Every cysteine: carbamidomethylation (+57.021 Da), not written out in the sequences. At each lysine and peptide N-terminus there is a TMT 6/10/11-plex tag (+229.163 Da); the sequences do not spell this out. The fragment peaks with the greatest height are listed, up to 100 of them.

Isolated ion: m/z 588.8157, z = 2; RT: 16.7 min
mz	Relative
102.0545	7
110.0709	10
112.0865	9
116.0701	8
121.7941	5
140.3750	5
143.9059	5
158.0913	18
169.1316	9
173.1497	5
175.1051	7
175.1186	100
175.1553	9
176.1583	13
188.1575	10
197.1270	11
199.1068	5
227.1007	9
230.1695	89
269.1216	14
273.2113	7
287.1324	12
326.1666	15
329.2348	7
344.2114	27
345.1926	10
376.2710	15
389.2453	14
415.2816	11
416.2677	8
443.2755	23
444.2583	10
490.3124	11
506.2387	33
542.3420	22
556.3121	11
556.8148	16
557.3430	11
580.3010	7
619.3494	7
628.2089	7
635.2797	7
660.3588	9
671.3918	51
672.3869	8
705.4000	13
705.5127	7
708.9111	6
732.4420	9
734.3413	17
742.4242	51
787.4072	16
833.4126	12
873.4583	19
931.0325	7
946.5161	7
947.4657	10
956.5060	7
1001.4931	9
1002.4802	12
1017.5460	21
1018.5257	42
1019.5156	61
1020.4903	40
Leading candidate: NVVEAMER
Confidence: 0.99
Precursor mass error: -0.3 ppm; Share of listed intensity explained: 48%; Cleavages seen: 7 of 7; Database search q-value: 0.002; Neutral mass: 1175.617 Da; Cleavage: one end was not made by the enzyme; Order not fixed by the main ion series: none
Interpreted peaks: 102.0545 [E immonium], 112.0865 [R-NH3 immonium], 158.0913 [y_1-NH3], 175.1186 [y_1], 230.1695 [tag ion], 287.1324 [y_2-NH3], 344.2114 [b_1], 415.2816 [a_2], 443.2755 [b_2], 506.2387 [y_4], 542.3420 [b_3], 580.3010 [prec-NH3^2], 635.2797 [y_5], 671.3918 [b_4], 734.3413 [y_6], 742.4242 [b_5], 833.4126 [y_7], 873.4583 [b_6]

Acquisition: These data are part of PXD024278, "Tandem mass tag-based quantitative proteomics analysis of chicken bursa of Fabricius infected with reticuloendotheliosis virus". Sample: Gallus gallus. Sample details: strain: specific-pathogen-free chicken; material: bursa of Fabricius; fraction: 5. Cleavage enzyme: trypsin. The spectra come from Q Exactive Plus, and fragmentation was by HCD.